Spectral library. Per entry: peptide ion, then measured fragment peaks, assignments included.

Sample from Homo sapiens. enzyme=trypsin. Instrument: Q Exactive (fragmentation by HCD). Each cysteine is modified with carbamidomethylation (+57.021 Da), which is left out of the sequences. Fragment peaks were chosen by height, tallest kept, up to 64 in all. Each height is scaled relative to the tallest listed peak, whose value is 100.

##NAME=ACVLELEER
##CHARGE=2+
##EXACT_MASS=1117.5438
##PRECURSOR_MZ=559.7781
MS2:
115.087,8
116.071,7
120.081,6
129.102,11
130.087,5
132.102,8
136.076,7
143.118,5
147.113,5
161.093,5
169.134,7
171.077,26
171.149,5
175.119,42 [y1]
183.113,7
185.165,80
187.144,30
189.087,34
197.129,7
201.124,22
204.081,16 [a2]
213.160,71
215.049,32
215.140,26
217.082,100
225.123,5
232.076,64 [b2]
232.112,8
233.130,6
240.135,29
243.135,8
247.129,24
249.160,5
255.112,4
258.145,16
261.124,13
270.145,53
276.156,8
284.161,5
286.141,5
288.157,8
296.197,7
304.161,27 [y2]
314.208,23
330.168,5
331.145,13 [b3]
342.204,5 [int(VLE)]
348.176,32
390.166,16
390.212,7
411.225,7
429.234,23
518.265,5
536.271,77
542.324,13
546.289,35 [y4]
618.322,6
657.319,7 [y5-H2O]
675.332,29 [y5]
732.396,19
788.416,56 [y6]
790.376,5
887.487,46 [y7]
903.456,6
Match probability: 0.99

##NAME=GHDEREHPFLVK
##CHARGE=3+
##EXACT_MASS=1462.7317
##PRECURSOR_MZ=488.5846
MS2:
110.072,44 [immonium H]
112.087,6 [immonium R-NH3]
115.087,7
120.082,59 [immonium F]
122.072,8
129.066,5
129.094,5
129.103,100 [y1-H2O]
130.087,62 [y1-NH3]
136.076,9
141.066,4
141.102,5
143.118,4
147.113,67 [y1]
150.067,5
155.081,4
158.094,5
167.093,18 [a2]
173.128,4
175.119,53
178.062,15
183.113,7
183.150,5
185.092,4
185.166,8
187.144,59
195.089,27 [b2]
200.140,8
201.123,6
209.093,5
215.140,10
217.134,39
225.125,4
233.166,17
244.167,7
245.130,20
246.130,4
246.180,14 [y2]
260.198,7
262.152,5
264.631,5
272.171,5
302.198,6 [y5 2+]
310.116,7 [b3]
342.713,10
343.206,8
358.211,8 [int(PFL)]
360.169,7
399.258,5
417.186,20
431.185,32 [b7 2+]
442.209,19
448.247,5
449.778,31
479.712,20 [b8 2+]
539.251,30
539.748,31
552.251,6 [int(EREH)]
553.247,36 [b9 2+]
639.281,6
667.284,6
684.315,7
684.419,63
861.361,29 [b7]
Match probability: 0.99